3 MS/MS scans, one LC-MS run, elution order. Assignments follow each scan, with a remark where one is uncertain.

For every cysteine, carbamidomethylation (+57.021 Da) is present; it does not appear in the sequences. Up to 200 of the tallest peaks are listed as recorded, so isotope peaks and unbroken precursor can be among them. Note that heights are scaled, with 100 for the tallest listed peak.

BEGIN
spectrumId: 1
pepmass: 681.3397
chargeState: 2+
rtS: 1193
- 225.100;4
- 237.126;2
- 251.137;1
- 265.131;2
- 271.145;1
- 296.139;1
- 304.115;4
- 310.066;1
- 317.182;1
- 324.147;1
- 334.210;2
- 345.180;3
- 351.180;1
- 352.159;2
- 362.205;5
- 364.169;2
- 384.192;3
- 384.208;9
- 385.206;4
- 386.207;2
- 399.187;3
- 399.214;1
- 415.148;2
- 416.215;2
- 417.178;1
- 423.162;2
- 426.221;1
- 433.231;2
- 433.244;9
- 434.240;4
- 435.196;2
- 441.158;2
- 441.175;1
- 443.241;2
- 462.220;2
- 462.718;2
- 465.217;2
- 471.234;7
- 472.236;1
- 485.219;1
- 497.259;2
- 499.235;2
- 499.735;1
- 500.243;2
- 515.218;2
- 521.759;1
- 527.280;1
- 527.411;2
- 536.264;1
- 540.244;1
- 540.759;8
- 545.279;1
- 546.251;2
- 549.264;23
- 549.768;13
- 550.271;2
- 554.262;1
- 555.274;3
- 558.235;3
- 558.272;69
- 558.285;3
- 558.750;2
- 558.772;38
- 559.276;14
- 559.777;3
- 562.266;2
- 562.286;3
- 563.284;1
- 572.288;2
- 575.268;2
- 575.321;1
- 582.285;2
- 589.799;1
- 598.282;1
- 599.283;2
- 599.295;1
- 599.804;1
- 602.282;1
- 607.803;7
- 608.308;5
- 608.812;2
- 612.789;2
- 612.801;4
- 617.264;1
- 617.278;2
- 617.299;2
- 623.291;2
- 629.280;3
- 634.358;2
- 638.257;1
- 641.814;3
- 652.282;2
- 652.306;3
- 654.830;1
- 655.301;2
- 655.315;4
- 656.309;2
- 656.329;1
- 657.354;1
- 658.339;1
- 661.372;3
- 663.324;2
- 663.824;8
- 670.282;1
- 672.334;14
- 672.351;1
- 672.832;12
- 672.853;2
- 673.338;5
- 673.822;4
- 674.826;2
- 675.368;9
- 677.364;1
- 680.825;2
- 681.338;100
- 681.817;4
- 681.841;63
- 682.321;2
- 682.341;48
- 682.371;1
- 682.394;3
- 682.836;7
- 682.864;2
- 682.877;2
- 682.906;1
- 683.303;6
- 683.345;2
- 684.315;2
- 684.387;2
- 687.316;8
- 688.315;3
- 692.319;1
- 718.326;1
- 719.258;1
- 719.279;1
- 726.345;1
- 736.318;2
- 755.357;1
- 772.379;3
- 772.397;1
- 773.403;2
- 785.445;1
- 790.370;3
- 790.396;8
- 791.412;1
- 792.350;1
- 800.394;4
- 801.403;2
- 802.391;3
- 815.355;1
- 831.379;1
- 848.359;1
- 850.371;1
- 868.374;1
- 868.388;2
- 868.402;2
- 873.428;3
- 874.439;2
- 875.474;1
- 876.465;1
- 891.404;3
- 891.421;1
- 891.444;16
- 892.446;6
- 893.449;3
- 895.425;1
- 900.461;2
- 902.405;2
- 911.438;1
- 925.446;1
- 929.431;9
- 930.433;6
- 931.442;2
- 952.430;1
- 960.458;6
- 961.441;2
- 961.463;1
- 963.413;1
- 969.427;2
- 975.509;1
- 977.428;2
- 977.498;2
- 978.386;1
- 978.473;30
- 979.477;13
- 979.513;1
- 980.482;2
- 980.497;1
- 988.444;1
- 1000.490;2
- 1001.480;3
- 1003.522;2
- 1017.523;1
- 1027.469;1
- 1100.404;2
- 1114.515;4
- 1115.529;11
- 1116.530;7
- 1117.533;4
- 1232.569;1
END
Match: unassigned

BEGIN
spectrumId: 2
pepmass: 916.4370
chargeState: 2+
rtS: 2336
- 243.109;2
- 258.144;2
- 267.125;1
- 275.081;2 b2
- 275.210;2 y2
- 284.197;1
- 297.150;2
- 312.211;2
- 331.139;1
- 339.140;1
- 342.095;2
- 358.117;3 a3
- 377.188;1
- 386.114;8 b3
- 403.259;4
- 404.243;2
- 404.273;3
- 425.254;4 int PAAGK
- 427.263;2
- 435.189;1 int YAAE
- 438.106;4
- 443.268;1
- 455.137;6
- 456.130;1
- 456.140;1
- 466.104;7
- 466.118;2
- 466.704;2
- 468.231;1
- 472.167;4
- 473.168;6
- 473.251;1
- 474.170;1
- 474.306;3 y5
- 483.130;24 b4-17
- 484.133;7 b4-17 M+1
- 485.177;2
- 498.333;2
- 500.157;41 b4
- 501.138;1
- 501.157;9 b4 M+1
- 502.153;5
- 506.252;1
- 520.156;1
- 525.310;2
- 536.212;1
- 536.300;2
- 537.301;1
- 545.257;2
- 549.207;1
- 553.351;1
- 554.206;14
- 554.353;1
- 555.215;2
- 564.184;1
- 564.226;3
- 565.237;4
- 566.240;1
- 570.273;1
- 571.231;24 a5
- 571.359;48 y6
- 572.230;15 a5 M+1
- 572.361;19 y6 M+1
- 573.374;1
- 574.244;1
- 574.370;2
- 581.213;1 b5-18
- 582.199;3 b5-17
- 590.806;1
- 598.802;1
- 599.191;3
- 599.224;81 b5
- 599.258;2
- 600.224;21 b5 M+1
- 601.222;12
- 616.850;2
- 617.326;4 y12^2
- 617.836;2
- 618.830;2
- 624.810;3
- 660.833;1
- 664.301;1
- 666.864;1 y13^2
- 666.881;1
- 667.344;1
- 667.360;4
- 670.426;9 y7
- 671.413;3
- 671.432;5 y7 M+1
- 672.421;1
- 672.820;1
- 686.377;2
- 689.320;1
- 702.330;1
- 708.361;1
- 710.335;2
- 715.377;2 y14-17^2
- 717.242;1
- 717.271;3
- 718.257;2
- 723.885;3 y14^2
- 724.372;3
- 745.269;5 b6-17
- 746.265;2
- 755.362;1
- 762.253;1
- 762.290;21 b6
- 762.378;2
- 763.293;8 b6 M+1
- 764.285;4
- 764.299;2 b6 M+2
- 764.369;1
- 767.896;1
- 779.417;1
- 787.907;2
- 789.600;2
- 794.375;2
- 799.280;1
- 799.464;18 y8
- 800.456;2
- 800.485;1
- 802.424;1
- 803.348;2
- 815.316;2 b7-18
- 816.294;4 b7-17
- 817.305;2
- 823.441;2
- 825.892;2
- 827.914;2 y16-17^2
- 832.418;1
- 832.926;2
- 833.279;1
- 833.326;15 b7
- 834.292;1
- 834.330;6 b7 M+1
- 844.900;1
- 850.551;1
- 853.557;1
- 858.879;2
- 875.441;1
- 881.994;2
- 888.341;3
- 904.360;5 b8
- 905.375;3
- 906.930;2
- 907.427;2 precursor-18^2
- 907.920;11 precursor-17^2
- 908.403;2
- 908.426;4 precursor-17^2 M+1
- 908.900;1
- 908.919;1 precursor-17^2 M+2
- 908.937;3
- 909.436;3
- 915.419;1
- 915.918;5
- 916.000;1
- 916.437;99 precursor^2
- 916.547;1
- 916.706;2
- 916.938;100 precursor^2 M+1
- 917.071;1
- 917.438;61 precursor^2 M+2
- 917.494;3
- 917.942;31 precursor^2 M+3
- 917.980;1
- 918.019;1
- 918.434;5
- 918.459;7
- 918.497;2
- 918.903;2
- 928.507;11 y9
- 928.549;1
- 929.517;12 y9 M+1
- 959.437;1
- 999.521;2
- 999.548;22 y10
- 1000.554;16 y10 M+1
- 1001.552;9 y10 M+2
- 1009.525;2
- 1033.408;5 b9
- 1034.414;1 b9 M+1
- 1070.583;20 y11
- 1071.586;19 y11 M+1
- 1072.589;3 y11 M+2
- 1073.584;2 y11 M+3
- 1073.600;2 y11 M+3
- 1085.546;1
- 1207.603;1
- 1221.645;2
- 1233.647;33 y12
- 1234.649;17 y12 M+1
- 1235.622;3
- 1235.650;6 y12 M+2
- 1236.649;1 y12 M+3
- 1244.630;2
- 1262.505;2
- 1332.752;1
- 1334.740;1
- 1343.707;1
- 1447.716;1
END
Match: CNQ[-17.0265]NVYAAEEVPAAGKK
Posterior probability: 0.50
Also possible: CN[-17.0265]QNVYAAEEVPAAGKK (prob. 0.15); CNQN[-17.0265]VYAAEEVPAAGKK (prob. 0.05)
These differ only in where the modification sits.

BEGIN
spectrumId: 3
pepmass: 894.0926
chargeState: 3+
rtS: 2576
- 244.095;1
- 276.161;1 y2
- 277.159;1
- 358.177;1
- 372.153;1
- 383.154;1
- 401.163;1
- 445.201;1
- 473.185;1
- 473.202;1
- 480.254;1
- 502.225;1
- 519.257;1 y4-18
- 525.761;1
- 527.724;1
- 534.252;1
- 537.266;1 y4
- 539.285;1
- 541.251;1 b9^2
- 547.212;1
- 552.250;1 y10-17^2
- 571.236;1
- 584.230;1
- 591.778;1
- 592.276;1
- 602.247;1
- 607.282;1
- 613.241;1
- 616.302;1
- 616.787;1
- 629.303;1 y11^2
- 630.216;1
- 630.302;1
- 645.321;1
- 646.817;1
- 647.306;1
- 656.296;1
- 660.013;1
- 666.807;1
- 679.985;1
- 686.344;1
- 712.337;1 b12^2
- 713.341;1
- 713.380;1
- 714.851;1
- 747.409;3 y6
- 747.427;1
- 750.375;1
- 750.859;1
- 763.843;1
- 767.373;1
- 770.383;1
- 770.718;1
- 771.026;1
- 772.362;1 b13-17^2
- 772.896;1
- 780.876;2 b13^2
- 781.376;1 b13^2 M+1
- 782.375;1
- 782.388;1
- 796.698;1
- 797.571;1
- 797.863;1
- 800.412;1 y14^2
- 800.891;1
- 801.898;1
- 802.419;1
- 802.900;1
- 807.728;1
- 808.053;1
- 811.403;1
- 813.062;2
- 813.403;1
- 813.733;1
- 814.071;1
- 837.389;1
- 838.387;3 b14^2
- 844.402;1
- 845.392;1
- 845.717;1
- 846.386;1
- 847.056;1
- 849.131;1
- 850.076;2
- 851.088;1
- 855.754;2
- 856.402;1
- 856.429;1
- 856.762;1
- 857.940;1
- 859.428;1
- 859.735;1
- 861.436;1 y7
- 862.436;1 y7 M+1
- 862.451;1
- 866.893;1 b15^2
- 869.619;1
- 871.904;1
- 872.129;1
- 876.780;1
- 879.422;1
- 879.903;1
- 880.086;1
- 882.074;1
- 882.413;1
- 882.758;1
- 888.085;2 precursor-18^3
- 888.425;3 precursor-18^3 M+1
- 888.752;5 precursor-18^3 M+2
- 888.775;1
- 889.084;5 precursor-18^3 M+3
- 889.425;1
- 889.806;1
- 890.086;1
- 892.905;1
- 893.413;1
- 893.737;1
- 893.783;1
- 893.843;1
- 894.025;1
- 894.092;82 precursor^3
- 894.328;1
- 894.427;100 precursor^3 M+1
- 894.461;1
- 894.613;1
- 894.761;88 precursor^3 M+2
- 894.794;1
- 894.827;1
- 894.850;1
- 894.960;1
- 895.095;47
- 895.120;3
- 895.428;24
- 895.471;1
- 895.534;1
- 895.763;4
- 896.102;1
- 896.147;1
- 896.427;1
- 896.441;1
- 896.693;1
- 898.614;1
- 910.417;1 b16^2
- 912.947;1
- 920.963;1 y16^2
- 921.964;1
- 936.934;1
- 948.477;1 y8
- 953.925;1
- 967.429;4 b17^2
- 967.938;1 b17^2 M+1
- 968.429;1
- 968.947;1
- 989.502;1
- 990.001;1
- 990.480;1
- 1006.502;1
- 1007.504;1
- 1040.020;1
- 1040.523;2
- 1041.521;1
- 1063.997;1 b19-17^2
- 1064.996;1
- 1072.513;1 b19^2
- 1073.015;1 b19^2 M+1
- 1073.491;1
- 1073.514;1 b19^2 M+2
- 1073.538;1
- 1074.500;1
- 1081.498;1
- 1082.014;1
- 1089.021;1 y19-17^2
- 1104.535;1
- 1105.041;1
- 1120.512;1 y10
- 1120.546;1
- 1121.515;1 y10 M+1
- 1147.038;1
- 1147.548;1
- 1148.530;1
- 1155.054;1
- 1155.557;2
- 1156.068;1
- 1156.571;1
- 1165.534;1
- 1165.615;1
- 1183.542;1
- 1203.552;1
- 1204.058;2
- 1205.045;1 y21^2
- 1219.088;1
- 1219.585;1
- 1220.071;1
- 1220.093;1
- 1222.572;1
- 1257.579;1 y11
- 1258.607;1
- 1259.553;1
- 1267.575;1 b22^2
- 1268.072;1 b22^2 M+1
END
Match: DRQSEVSQLTQIHDGSNPIFNEK + a potassium ion in place of a proton (+37.956 Da) (site open)
Posterior probability: 0.40
Also possible: nothing close

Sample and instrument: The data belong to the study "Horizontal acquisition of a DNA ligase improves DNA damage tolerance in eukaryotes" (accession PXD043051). The sample was sourced from Adineta vaga. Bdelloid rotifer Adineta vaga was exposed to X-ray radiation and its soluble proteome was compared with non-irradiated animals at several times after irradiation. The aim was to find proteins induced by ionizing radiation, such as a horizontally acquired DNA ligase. Recorded for this sample: material: whole animal soluble protein extract. Enzyme used for proteolysis: trypsin. Recorded on timsTOF Pro.